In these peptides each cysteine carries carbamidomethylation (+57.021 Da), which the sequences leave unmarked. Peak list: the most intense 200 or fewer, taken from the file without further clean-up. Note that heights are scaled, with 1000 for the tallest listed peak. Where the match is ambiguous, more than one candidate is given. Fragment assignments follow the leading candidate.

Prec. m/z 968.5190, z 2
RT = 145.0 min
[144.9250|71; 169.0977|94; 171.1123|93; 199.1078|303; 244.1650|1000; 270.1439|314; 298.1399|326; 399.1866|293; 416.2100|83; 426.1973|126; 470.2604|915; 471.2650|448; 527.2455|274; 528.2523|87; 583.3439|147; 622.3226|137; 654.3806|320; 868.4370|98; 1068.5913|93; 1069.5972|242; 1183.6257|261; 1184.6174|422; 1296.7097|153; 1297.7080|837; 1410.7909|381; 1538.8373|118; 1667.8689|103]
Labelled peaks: 244.1650 y2 +PK, 470.2604 y4 +PE, 583.3439 y5 +L, 654.3806 y6 +A, 1068.5913 y10, 1183.6257 y11 +D, 1296.7097 y12 +L, 199.1078 b2 +TP, 270.1439 b3 +A, 399.1866 b4 +E, 527.2455 b5 +Q, 868.4370 b8 +LLD, 622.3226 b6-H2O, 171.1123 a2, 169.0977 int PA, 298.1399 int PAE, 426.1973 int PAEQ, 471.2650 y4 iso1, 528.2523 b5 iso1
Ranked matches:
  TPAEQLLDSVLDALPEPK	0.99
Elemental formula: C86H142N20O30
Calculated mass: 1935.0201 Da
Explained intensity: 71%
Bond coverage: 11 of 17
Neutral mass: 1935.023 Da

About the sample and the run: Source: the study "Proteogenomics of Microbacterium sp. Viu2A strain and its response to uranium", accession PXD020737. The origin of the sample is Microbacterium sp. The sample: strain: Viu2A. Digestion of the proteins employed trypsin. The measurements were made on Q Exactive HF.